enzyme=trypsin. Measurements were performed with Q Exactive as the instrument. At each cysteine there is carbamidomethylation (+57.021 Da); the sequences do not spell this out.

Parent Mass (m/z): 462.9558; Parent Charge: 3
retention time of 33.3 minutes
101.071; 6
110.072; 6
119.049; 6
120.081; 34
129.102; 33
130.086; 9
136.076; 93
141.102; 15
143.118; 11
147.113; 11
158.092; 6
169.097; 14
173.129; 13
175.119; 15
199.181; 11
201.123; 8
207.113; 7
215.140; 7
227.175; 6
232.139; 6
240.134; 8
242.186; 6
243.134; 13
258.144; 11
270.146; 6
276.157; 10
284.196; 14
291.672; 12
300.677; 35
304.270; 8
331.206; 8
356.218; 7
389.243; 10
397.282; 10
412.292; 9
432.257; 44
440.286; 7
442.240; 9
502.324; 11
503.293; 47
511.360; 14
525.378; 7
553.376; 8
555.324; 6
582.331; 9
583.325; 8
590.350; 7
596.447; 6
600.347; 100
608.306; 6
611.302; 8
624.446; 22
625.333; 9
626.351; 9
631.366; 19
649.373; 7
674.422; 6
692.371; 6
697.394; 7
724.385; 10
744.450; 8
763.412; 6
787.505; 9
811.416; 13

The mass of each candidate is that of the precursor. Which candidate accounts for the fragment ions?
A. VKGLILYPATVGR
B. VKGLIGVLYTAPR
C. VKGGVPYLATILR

Answer: A (VKGLILYPATVGR). Matches (b and y ions) = 11 for A, 2 for B and 1 for C.

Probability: 99%
Ion assignments: 175.12 = y_1+; 232.14 = y_2+; 331.21 = y_3+; 432.26 = y_4+; 503.29 = y_5+; 600.35 = y_6+; 300.68 = y_6++; 763.41 = y_7+; 511.36 = b_5+; 624.45 = b_6+; 787.51 = b_7+; 158.09 = y_1-NH3+; 582.33 = y_6-H2O+; 583.33 = y_6-NH3+; 291.67 = y_6-H2O++; 596.45 = a_6+; 141.10 = int PA-CO; 169.10 = int PA; 173.13 = int TV-CO; 199.18 = int LI-CO; 201.12 = int TV; 227.18 = int LI; 240.13 = int TVG-H2O; 258.14 = int TVG; 270.15 = int PAT; 284.20 = int GLI; 397.28 = int GLIL; 412.29 = int KGLI; 136.08 = Y immonium